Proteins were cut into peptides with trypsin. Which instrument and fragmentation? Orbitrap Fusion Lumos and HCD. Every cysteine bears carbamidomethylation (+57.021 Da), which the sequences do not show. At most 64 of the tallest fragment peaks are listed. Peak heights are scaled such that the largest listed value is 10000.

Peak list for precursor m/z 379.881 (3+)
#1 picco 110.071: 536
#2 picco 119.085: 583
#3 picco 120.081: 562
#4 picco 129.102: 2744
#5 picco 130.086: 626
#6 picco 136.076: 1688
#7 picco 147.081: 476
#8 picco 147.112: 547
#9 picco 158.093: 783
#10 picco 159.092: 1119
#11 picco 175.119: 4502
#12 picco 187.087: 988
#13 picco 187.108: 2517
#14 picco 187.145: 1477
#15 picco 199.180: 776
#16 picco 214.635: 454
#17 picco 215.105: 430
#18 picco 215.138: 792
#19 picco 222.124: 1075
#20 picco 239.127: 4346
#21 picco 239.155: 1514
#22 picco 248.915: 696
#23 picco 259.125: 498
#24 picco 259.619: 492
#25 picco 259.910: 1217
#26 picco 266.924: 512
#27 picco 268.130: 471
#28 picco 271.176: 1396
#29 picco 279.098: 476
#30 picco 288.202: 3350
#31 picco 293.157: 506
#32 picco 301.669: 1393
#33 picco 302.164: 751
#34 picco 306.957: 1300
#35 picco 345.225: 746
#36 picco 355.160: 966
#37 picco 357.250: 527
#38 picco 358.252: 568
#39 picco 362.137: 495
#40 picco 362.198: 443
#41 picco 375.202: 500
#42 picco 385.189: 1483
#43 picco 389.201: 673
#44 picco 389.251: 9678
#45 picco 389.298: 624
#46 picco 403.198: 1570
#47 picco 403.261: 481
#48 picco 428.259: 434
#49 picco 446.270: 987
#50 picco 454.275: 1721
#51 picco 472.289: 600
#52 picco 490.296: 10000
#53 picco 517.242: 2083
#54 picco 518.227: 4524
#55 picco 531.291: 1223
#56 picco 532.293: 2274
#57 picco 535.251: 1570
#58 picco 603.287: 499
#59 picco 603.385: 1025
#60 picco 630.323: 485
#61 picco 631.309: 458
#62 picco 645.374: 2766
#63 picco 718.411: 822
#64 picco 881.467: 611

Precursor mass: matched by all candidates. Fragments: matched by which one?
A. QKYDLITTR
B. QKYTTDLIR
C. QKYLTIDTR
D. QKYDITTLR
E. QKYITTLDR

Option D: QKYDITTLR. Matches (b and y ions) = 7 for A, 4 for B, 3 for C, 9 for D and 3 for E.

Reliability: high
Assigned peaks:
175.119  y1
288.202  y2
389.251  y3
490.296  y4
603.385  y5
718.411  y6
881.467  y7
535.251  b4
268.130  b4++
158.093  y1-NH3
271.176  y2-NH3
472.289  y4-H2O
120.081  b2-H2O++
403.198  b3-NH3
517.242  b4-H2O
518.227  b4-NH3
259.125  b4-H2O++
259.619  b4-NH3++
630.323  b5-H2O
631.309  b5-NH3
187.145  internal-IT-CO
215.138  internal-IT
279.098  internal-YD
136.076  Y immonium